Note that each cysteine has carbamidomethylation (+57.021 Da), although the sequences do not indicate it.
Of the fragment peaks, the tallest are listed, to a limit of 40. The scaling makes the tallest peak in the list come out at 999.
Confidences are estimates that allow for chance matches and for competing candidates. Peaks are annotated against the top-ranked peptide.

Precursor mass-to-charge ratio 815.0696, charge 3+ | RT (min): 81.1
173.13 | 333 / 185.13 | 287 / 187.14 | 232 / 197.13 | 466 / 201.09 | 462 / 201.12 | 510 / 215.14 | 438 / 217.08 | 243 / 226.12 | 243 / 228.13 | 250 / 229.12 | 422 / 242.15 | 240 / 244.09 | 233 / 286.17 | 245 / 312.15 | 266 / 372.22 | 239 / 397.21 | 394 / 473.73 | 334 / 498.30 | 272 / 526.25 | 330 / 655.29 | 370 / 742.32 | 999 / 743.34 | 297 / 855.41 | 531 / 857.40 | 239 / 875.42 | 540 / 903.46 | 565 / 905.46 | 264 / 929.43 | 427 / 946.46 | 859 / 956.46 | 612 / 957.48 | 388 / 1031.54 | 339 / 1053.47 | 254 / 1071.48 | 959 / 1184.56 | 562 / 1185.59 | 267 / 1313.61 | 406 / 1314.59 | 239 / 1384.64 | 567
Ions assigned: 173.13 int(LS-CO) | 185.13 b2 | 187.14 int(TL-CO) | 197.13 int(TL-H2O) | 201.09 int(AE) | 201.12 int(LS) | 215.14 int(TL) | 217.08 int(DT) | 229.12 int(LD) | 397.21 y3 | 473.73 b9 2+ | 498.30 b5 | 526.25 y4 | 655.29 y5 | 742.32 y6 | 855.41 y7 | 857.40 b8-H2O | 875.42 b8 | 929.43 b9-NH3 | 946.46 b9 | 956.46 y8 | 1053.47 y9-H2O | 1071.48 y9 | 1184.56 y10 | 1313.61 y11 | 1384.64 y12
Likeliest peptide: LAK(carb)AAFDDAIAELDTLSEESYK (0.85); (carb)-LAKAAFDDAIAELDTLSEESYK (0.05)
Chemical formula: C107H167N25O40 | Monoisotopic mass: 2442.1802 Da | Backbone bonds with an ion: 14 of 21 | Taxon: Homo sapiens | Order taken from the database: L1-A2, K3-A5, F6-D8, S20-K22

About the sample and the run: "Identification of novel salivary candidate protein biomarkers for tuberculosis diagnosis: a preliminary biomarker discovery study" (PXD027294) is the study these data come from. Source species: Homo sapiens. The sample: material: saliva. Digested with trypsin. Data were collected with HCD fragmentation on Q Exactive.